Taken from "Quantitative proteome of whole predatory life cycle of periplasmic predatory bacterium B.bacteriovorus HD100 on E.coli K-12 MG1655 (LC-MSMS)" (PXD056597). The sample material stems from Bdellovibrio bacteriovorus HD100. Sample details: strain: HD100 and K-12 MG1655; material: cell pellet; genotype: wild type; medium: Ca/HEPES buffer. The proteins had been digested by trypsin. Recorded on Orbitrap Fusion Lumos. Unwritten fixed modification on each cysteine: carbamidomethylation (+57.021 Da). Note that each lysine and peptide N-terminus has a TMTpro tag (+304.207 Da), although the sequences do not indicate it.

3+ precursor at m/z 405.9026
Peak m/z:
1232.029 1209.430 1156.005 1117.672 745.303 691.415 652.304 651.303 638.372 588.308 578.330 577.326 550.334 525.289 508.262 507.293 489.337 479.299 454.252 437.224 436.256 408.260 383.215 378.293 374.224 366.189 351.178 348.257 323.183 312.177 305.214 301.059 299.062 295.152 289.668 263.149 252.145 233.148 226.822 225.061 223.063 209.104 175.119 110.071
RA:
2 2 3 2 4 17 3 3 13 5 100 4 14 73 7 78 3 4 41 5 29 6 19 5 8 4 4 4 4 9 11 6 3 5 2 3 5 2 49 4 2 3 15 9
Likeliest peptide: MAAIAAAHR
Match confidence: 0.99
Modifications: only the fixed ones | Monoisotopic mass: 1214.6879 Da | Mass error: -1.5 ppm | Matched intensity: 79% | Cleavages seen: 8 of 8 | From protein: Helicase (hrpB, Q6MIP3) | Protein positions: 61-69 | Species: Bdellovibrio bacteriovorus
Peak annotations: 110.07 imm H, 175.12 y1+, 209.10 AH internal, 263.15 y5++, 295.15 y2-NH3+, 305.21 tag ion, 312.18 y2+, 351.18 AAAH internal, 366.19 y3-NH3+, 383.22 y3+, 408.26 a1+, 436.26 b1+, 437.22 y4-NH3+, 454.25 y4+, 479.30 a2+, 507.29 b2+, 508.26 y5-NH3+, 525.29 y5+, 550.33 a3+, 578.33 b3+, 638.37 y6+, 691.42 b4+